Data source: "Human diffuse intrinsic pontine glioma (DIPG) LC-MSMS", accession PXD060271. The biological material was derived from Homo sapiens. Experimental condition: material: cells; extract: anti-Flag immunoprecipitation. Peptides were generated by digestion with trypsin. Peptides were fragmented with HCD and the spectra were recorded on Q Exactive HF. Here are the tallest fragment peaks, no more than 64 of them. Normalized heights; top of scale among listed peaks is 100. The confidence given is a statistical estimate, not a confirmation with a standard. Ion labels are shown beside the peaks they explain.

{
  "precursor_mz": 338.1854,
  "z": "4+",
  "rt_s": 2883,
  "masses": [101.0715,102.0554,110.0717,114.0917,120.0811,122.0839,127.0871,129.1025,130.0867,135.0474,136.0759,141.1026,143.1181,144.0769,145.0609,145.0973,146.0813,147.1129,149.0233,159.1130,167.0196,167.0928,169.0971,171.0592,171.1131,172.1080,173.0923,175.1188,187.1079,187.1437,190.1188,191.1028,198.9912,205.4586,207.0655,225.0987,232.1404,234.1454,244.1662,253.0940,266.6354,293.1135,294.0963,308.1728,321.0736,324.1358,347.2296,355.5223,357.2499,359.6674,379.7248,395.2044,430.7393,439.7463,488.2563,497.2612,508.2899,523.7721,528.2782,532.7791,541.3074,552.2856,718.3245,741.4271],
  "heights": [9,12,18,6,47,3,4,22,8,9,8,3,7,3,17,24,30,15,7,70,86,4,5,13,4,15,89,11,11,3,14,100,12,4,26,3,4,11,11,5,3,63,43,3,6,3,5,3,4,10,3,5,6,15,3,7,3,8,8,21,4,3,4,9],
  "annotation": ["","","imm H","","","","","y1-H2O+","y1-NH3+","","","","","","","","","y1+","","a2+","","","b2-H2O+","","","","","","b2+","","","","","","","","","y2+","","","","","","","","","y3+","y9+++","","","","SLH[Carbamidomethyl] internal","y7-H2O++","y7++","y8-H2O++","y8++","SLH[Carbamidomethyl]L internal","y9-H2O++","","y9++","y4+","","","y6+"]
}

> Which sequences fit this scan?
VSVADHSLH[Carbamidomethyl]LSK (0.90)

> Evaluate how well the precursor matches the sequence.
The theoretical value, m/z 338.1848, yields a relative error of +1.9 ppm.

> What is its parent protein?
Peroxiredoxin-4 (PRDX4, Q13162), residues 67 to 78.

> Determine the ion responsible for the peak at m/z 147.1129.
What appears at m/z 147.1129 is y1+, namely the last residue (K), charge 1+.

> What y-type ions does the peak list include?
y1, y2, y3, y4, y6, y7, y8 and y9.